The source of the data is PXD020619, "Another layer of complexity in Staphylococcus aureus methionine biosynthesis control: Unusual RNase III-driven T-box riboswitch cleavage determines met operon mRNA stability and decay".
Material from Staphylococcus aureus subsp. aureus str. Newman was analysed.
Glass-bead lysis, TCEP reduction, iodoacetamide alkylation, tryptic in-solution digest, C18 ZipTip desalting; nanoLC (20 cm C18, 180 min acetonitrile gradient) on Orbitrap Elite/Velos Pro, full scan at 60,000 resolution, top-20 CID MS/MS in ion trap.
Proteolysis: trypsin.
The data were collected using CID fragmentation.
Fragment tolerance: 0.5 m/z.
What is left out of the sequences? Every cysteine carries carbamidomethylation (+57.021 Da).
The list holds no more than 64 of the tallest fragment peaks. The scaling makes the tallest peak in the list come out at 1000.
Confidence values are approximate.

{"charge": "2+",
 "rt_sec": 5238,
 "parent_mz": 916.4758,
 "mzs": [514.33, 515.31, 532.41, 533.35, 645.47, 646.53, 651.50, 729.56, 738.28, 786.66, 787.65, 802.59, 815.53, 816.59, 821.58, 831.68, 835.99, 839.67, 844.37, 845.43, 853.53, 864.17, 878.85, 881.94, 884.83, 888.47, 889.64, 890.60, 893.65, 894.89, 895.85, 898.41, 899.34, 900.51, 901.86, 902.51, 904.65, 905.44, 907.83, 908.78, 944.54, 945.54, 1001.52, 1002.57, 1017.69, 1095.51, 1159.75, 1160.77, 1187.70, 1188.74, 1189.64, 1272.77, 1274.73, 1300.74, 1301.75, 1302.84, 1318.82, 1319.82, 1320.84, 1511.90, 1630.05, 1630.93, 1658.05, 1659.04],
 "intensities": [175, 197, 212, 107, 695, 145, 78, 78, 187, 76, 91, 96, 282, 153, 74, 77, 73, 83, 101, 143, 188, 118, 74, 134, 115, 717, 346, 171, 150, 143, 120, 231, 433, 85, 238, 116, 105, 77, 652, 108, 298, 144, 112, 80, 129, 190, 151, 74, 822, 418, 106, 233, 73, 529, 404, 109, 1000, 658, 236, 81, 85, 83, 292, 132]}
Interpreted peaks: [(532.41, "y4"), (645.47, "y5 +L"), (831.68, "y7 +GQ(+0.98)"), (888.47, "y8 +G"), (1017.69, "y9 +E"), (1318.82, "y12 +PGF"), (787.65, "y14++ +VR"), (1630.93, "y15 +G"), (514.33, "b6"), (815.53, "b9 +PGF"), (944.54, "b10 +E"), (1001.52, "b11 +G"), (1187.70, "b13 +GQ(+0.98)"), (1300.74, "b14 +L"), (1658.05, "b17 +PLF"), (515.31, "y4-NH3"), (864.17, "y17-H2O++"), (651.50, "b8-NH3"), (1272.77, "a14"), (907.83, "prec-H2O++"), (646.53, "y5 isotope"), (816.59, "b9 isotope"), (889.64, "y8 isotope"), (945.54, "b10 isotope"), (1002.57, "b11 isotope"), (1188.74, "b13 isotope"), (1301.75, "b14 isotope"), (1319.82, "y12 isotope"), (1659.04, "b17 isotope")]
Best match: SGGGVRPGFEGGQ(+0.98)LPLFR (firm, 98%)
PTMs: deamidation on Q13; Molecular formula: C82H126N24O24; Monoisotopic mass: 1830.9377 Da; Error: -0.3 ppm; Share of listed intensity explained: 67%; Taxon: Staphylococcus aureus; Observed mass: 1830.937 Da